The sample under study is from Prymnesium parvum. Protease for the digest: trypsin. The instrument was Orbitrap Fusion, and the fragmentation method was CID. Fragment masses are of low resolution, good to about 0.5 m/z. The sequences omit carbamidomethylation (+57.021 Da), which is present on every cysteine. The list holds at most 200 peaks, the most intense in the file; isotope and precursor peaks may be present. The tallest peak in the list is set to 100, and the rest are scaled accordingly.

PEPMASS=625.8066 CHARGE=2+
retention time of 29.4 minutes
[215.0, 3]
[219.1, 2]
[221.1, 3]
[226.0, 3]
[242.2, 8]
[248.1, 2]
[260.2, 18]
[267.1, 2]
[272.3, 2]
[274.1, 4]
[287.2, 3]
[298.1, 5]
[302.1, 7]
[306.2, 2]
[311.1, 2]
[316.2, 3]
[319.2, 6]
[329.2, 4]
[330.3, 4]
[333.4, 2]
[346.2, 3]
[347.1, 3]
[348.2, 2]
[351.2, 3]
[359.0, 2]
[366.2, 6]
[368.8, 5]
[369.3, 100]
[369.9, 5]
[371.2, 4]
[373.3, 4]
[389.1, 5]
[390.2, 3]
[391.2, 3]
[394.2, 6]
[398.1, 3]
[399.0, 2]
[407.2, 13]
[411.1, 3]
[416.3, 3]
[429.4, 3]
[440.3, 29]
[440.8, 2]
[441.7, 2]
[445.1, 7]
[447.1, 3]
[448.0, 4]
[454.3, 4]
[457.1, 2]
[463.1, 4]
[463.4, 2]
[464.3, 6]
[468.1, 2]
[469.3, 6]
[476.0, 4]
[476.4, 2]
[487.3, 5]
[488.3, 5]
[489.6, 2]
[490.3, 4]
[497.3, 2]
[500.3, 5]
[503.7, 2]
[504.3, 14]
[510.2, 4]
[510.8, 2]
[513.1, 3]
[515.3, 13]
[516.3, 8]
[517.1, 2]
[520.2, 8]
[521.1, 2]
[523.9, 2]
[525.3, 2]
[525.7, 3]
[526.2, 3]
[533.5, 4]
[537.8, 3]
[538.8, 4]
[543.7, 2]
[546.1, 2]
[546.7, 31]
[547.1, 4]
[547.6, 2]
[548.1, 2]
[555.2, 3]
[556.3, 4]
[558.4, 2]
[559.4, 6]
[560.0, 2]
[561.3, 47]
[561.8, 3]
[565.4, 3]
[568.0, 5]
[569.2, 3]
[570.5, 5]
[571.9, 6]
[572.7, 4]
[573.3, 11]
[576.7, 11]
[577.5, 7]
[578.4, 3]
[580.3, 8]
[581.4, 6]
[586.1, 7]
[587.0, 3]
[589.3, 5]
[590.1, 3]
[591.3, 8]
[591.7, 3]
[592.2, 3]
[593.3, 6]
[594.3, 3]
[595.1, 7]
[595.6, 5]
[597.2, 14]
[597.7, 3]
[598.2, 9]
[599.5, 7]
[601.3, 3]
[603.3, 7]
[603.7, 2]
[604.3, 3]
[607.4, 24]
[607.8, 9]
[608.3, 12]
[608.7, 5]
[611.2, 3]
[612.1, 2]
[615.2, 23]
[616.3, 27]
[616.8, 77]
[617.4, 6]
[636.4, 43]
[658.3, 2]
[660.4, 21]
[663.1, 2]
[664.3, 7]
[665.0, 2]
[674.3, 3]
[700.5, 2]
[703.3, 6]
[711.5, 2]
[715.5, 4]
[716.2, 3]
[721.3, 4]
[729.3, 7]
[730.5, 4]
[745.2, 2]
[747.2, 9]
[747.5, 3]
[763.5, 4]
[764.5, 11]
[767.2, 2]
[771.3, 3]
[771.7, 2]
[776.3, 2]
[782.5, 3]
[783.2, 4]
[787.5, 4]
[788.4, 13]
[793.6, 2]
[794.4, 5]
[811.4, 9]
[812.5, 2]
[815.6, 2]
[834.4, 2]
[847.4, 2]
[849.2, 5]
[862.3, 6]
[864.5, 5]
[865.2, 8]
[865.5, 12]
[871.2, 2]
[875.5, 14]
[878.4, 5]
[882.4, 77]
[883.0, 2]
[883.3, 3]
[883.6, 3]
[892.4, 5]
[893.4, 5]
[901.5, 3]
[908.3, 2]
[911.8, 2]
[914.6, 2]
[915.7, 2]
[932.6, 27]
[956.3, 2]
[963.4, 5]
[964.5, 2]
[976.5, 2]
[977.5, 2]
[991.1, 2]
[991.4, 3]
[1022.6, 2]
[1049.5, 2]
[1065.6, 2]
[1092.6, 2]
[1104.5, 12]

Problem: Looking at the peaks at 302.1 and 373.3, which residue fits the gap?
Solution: A difference of 71.2 is observed; it matches alanine (A), residue mass 71.0.

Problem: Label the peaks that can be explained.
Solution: 369.3: y3, 440.3: y4, 636.4: y6, 764.5: y7, 302.1: b3, 373.3: b4, 487.3: b5, 615.2: b6, 811.4: b8, 882.4: b9, 932.6: y9-NH3, 597.2: b6-H2O, 864.5: b9-H2O, 616.8: prec-H2O^2, 812.5: b8 13C

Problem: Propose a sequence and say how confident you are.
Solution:
1) ADDANQPVAPPR | firm

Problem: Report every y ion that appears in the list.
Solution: y3, y4, y6 and y7.

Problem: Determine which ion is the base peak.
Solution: Peak at m/z 369.3, assigned y3: the last 3 residues (PPR), charge 1+.

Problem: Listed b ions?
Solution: b3, b4, b5, b6, b8 and b9.

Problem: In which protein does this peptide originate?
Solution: DUF1995 domain-containing protein (AB1Y20_021081, A0AB34JKI4), residues 233 to 244.